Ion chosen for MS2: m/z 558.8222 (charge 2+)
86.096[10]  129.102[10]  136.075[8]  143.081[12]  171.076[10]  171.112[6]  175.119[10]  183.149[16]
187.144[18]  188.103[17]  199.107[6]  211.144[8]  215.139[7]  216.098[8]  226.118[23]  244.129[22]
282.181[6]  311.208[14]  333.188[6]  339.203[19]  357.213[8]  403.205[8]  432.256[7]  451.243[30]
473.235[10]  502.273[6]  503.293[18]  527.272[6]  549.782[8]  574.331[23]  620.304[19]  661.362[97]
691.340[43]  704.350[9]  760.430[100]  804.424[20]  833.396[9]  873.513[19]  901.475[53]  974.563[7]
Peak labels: 760.430 y8, 661.362 y7, 226.118 b3-18, 574.331 y6, 244.129 b3, 339.203 b4-18, 873.513 y9, 187.144 internal-TI-28, 503.293 y5, 143.081 b2, 86.096 imm L/I, 175.119 y1, 357.213 b4, 215.139 internal-TI, 974.563 y10, 432.256 y4, 171.112 internal-AV, 333.188 y3
Suggested sequence: AATIVSAAVASR
Est. probability: 99%
Other contenders: none
Monoisotopic mass: 1115.6299 Da
Bonds covered: 9 of 11
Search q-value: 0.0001
Protein: Uncharacterized protein (KIW84_066526, A0A9D5ABA5)
Protein positions: 318-329
Protein's organism: Pisum sativum
Observed mass: 1115.630 Da

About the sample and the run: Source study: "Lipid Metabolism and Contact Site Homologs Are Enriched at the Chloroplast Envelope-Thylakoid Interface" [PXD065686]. Sample organism: Lathyrus oleraceus. Sample conditions: material: chloroplast membrane fraction; extract: sucrose gradient membrane fraction, in-gel tryptic digest. The protease here was trypsin. Acquisition instrument: Orbitrap Eclipse.